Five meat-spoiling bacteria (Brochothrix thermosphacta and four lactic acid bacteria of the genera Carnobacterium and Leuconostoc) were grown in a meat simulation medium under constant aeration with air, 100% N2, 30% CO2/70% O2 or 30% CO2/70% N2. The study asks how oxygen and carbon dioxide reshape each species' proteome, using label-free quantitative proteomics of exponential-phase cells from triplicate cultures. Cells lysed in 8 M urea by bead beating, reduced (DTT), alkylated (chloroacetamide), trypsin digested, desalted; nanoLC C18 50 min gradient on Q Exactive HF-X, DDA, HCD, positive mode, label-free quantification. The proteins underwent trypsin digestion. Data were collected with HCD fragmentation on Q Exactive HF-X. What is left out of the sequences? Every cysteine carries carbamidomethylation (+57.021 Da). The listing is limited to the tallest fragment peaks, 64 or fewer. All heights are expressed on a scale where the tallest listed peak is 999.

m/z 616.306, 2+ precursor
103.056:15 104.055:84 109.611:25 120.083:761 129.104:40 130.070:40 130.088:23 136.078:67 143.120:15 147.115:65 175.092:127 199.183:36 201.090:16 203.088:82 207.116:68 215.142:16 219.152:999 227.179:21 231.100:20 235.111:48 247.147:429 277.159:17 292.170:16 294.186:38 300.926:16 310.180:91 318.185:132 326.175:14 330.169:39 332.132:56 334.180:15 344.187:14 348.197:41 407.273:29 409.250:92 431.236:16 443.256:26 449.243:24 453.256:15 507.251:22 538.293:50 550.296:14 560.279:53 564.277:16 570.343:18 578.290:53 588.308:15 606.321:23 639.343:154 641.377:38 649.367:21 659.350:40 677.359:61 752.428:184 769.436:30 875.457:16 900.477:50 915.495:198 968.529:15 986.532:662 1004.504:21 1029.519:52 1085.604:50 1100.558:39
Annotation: 147.12 y1 | 294.19 y2 | 407.27 y3 | 641.38 y5 | 769.44 y6 | 900.48 y7 | 1029.52 y8 | 1100.56 y9 | 203.09 b2 | 332.13 b3 | 129.10 y1-H2O | 130.09 y1-NH3 | 277.16 y2-NH3 | 175.09 a2 | 348.20 internal-AYL | 104.06 imm. M | 120.08 imm. F | 136.08 imm. Y
Shortlist: {"MAEMQAYLFK": "firm"}
Formula: C56H86N12O15S2
Calculated monoisotopic mass: 1230.5777 Da
Explained intensity: 29%
Backbone bonds with an ion: 8 of 9
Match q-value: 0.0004
From protein: EAL domain-containing protein (CKN69_05685, A0A7Z8CYS3)
Position in protein: 65-74
Taxon: Carnobacterium divergens
Neutral mass: 1230.597 Da
Order not fixed by the main ion series: A6-Y7
Looks chimeric with: FVAYLTEVYK (2+), giving 247.15 b2 | 310.18 y2 | 318.19 b3 | 409.25 y3 | 538.29 y4 | 639.34 y5 | 752.43 y6 | 915.50 y7 | 986.53 y8 | 1085.60 y9